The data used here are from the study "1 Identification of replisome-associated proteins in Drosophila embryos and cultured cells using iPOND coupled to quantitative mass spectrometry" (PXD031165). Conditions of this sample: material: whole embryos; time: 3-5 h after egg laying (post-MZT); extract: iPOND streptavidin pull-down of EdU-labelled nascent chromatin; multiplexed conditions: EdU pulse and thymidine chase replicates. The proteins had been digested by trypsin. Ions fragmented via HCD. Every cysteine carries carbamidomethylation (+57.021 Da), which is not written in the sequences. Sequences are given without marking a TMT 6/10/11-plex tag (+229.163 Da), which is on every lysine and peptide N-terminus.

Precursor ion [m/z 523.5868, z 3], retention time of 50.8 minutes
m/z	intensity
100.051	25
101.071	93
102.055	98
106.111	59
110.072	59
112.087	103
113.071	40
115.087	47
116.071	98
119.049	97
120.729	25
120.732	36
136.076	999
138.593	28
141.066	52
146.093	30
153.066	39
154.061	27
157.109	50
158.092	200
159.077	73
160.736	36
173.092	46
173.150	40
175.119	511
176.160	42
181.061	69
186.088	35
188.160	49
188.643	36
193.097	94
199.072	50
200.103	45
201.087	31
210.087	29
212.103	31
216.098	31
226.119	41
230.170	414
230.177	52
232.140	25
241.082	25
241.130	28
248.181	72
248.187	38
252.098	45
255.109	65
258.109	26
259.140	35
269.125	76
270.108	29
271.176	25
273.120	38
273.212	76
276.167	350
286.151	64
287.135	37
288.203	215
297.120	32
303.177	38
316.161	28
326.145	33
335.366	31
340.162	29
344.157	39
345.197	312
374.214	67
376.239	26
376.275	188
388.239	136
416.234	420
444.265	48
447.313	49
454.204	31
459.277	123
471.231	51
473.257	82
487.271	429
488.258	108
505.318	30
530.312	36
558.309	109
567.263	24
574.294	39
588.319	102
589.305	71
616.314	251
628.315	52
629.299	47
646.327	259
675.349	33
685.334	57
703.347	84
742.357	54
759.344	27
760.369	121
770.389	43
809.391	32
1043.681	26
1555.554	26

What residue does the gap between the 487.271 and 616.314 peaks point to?
Between the peaks lies a gap of 129.043, matching glutamate (E), for which the residue mass is 129.043.

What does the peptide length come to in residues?
A total of 13 residues.

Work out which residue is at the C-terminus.
Residue: arginine (R).

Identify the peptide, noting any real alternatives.
DAAESGYGTNAQR, 0.99

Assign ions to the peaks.
101.071 (Imm-Q), 102.055 (Imm-E), 112.087 (Imm-R-NH3), 136.076 (Imm-Y), 141.066 (GT-H2O internal), 157.109 (y1-H2O+), 158.092 (y1-NH3+), 159.077 (GT internal), 173.092 (AE-CO internal), 175.119 (y1+), 186.088 (NA internal), 200.103 (AQ internal), 201.087 (AE internal), 216.098 (TN internal), 230.170 (whole tag), 255.109 (GTN-H2O internal), 269.125 (TNA-H2O internal), 273.120 (GTN internal), 286.151 (y2-NH3+), 287.135 (TNA internal), 303.177 (y2+), 344.157 (GTNA internal), 345.197 (b1+), 374.214 (y3+), 388.239 (a2+), 416.234 (b2+), 459.277 (a3+), 471.231 (y4-NH3+), 487.271 (b3+), 488.258 (y4+), 588.319 (a4+), 589.305 (y5+), 616.314 (b4+), 628.315 (y6-H2O+), 629.299 (y6-NH3+), 646.327 (y6+), 675.349 (a5+), 685.334 (b5-H2O+), 703.347 (b5+), 742.357 (b6-H2O+), 760.369 (b6+), 809.391 (y7+)

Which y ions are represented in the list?
y1, y2, y3, y4, y5, y6 and y7.

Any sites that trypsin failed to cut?
No.

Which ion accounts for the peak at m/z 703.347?
m/z 703.347 represents b5+, namely the first 5 residues (DAAES), charge 1+.